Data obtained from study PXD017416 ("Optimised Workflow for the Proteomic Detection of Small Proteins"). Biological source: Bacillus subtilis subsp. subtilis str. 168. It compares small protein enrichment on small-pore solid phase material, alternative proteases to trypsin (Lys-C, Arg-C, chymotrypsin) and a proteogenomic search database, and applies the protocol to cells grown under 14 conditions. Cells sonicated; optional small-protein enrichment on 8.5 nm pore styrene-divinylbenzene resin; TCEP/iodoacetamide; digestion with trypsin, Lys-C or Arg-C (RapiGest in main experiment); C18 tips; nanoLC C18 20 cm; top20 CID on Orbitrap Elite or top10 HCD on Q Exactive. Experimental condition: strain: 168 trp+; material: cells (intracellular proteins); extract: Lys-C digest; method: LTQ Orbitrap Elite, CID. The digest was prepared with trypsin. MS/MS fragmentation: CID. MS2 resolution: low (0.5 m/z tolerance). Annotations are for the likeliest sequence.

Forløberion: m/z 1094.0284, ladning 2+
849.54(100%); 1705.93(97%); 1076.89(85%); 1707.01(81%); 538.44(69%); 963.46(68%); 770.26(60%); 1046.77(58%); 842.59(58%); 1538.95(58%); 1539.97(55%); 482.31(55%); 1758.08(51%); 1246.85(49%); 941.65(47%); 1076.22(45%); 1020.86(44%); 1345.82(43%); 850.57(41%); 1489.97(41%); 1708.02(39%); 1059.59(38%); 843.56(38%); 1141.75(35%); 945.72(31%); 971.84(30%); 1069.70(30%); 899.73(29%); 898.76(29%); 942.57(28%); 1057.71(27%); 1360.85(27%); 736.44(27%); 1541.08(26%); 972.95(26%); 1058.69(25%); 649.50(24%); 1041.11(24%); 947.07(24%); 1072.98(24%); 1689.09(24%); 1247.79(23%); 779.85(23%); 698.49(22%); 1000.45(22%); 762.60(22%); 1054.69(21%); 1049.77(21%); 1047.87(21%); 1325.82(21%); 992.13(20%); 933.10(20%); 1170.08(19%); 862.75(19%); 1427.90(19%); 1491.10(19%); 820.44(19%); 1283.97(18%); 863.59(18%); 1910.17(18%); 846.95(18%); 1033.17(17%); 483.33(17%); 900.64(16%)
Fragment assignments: 482.31 -> y4, 483.33 -> y4 iso1, 649.50 -> b6, 698.49 -> y6, 770.26 -> y14++, 898.76 -> y17++, 941.65 -> y8, 942.57 -> y8 iso1, 1020.86 -> y19++, 1046.77 -> b10, 1047.87 -> b10 iso1, 1054.69 -> y9, 1141.75 -> y10, 1246.85 -> b12, 1247.79 -> b12 iso1, 1325.82 -> y12, 1360.85 -> b13, 1489.97 -> b14, 1491.10 -> b14 iso1, 1538.95 -> y14, 1539.97 -> y14 iso1, 1705.93 -> b16, 1707.01 -> b16 iso1, 1910.17 -> b18
Putative peptide: FPFAAN[Deamidated]GRALSLNETDGFMK
Probability correct: 98%
Could also be: none
Calculated mass: 2186.0466 Da
Precursor mass error: -2.0 ppm
Matched intensity: 42%
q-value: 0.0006
Protein match: Dihydrolipoyl dehydrogenase (pdhD, P21880)
Residues: 381-400
Organism: Bacillus subtilis
Neutral mass: 2186.042 Da
Residues the ladder does not order: P2-F3, A4-N6, G7-R8, A9-L10, T15-D16, G17-F18, M19-K20